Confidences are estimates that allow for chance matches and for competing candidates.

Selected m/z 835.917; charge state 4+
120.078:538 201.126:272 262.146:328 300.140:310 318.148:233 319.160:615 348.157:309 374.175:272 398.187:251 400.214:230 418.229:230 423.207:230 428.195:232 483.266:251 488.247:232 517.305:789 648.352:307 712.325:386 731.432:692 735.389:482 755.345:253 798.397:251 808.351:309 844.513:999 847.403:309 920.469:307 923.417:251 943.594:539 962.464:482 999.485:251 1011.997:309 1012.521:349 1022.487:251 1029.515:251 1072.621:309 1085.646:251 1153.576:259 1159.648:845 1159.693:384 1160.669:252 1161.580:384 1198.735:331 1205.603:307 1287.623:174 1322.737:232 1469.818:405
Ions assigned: 735.389 [b7+] | 962.464 [y17++] | 1161.580 [y21++] | 1011.997 [y18++] | 648.352 [b6+] | 920.469 [b9+] | 1205.603 [b12+] | 483.266 [b5-H2O+]
Likeliest peptide: RGTSVFSGQVGELVASELC[Carbamidomethyl]TVVDDGTMVDRR (prob. 60%)

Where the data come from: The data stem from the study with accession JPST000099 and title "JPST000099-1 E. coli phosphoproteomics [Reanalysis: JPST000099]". Organism of origin: Escherichia coli. Sample conditions: extract: phosphopeptide enrichment. Digestion: trypsin. Acquired on TripleTOF 5600.